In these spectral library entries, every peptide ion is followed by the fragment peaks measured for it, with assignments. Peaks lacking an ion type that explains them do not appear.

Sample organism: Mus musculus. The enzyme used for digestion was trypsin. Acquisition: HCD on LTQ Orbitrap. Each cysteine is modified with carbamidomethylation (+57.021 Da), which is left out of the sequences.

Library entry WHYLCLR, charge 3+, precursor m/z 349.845
1. m/z 110.071 (56) [Imm-H]
2. m/z 133.043 (32) [Imm-C(cam)]
3. m/z 136.076 (70) [Imm-Y]
4. m/z 158.092 (26) [y1-NH3]
5. m/z 159.091 (26) [Imm-W]
6. m/z 175.119 (100) [y1]
7. m/z 271.176 (19) [y2-NH3]
8. m/z 288.203 (84) [y2]
9. m/z 324.145 (92) [b2]
10. m/z 431.206 (30) [y3-NH3]
11. m/z 448.234 (74) [y3]
12. m/z 487.209 (52) [b3]
13. m/z 561.318 (25) [y4]
14. m/z 724.387 (16) [y5]
Probability correct: 0.99